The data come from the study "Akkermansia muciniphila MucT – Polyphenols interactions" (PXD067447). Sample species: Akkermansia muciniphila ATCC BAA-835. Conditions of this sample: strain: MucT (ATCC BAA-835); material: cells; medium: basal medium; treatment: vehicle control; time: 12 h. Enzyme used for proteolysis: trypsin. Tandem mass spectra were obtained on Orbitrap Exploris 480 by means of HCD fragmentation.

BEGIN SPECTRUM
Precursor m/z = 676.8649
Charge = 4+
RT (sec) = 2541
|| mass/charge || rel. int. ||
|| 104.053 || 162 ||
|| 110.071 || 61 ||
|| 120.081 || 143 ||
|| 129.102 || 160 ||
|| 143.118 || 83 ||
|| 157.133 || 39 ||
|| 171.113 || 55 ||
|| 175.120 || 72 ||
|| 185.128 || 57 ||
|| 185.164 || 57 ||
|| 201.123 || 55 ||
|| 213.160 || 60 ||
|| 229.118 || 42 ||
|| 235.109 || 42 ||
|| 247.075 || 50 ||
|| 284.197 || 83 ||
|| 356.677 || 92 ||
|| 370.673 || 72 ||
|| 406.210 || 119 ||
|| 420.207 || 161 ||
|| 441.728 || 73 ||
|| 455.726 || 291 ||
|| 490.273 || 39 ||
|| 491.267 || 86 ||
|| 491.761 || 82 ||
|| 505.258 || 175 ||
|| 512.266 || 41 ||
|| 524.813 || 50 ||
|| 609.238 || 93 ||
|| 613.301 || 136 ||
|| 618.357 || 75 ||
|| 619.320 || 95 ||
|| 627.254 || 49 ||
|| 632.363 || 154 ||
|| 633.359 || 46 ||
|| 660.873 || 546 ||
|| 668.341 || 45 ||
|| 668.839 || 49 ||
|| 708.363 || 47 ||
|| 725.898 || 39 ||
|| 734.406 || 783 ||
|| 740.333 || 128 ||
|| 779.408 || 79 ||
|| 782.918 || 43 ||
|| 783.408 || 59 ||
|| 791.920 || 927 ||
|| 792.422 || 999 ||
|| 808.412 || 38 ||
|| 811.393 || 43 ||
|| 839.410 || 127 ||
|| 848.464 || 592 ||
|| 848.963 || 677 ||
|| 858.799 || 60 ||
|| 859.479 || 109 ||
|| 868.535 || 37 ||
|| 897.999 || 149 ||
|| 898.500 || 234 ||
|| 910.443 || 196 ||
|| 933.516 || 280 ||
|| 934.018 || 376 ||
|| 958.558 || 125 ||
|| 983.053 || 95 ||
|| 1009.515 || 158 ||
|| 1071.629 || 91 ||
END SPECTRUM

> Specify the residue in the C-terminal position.
Residue: arginine (R).

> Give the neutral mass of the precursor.
First m/z − 1.00728, then × 4: 2703.430 Da.

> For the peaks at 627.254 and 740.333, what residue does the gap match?
Subtraction gives 113.079, which matches the residue mass of leucine or isoleucine (L/I) (113.084).

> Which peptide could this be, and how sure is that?
MDDKHLVAVIDFGSQYTQLIVRR
P(correct): 0.99
Close rivals: none

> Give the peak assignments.
104.053 = M immonium, 110.071 = H immonium, 120.081 = F immonium, 143.118 = internal VA-CO, 171.113 = internal VA, 175.120 = y1, 185.164 = internal LV-CO, 201.123 = internal ID-CO, 213.160 = internal LV, 229.118 = internal ID, 247.075 = b2, 284.197 = internal LVA, 370.673 = b6++, 420.207 = b7++, 455.726 = b8++, 505.258 = b9++, 524.813 = y8++, 609.238 = b5-H2O, 619.320 = b11++, 627.254 = b5, 632.363 = y10++, 660.873 = y11++, 725.898 = y12-NH3++, 734.406 = y12++, 740.333 = b6, 782.918 = y13-H2O++, 783.408 = y13-NH3++, 791.920 = y13++, 792.422 = y13++ M+1, 839.410 = b7, 848.464 = y14++, 848.963 = y14++ M+1, 868.535 = y7-NH3, 897.999 = y15++, 898.500 = y15++ M+1, 910.443 = b8, 933.516 = y16++, 934.018 = y16++ M+1, 983.053 = y17++, 1009.515 = b9

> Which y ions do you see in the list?
y1, y8, y10, y11, y12, y13, y14, y15, y16 and y17.

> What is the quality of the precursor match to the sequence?
theoretical_mz=676.8614; error=+5.1 ppm.

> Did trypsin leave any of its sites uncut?
The enzyme failed to cut after K4 and R22, giving a count of 2.

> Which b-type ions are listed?
b2, b5, b6, b7, b8, b9 and b11.